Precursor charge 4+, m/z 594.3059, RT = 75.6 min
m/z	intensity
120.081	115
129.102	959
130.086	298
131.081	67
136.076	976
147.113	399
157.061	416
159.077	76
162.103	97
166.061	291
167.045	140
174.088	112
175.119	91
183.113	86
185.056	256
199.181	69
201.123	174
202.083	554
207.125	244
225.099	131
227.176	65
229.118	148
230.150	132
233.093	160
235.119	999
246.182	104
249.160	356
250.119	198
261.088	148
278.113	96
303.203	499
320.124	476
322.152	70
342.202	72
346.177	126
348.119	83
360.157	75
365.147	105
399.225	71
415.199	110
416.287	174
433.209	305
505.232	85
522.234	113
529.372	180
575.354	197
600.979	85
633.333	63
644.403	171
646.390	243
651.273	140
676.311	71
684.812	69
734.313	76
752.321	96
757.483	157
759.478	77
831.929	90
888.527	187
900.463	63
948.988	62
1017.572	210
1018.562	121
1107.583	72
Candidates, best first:
#1 SNYIPHSAEETKEMLDLIGVK: 0.99
Mass error: +2.5 ppm
Intensity explained: 48%
Bonds covered: 14 of 20
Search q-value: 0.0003
Ions assigned:
ion	m/z
y1-18	129.10
y1-17	130.09
imm Y	136.08
y1	147.11
a2	174.09
b2-17	185.06
b2	202.08
y2	246.18
y3	303.20
int. PHS	322.15
int. LDL	342.20
b3-17	348.12
int. MLD	360.16
b3	365.15
int. DLIG	399.23
y4	416.29
int. PHSAE	522.23
y5	529.37
y6	644.40
int. PHSAEE	651.27
y7	757.48
y15(2+)	831.93
y8	888.53
y16(2+)	900.46
y17(2+)	948.99
y9	1017.57
Apparently also in the isolation window: YDLFHC(cam)STLASTVLR [z=3] - y1 175.12, y5 575.35, y6 646.39, b5 676.31, y7 759.48, y10 1107.58

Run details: Derived from Treponema denticola ATCC 35405. Conditions of this sample: strain: ATCC 35405. Proteins were subjected to digestion with trypsin. Tandem mass spectra were obtained on Q Exactive by means of HCD fragmentation.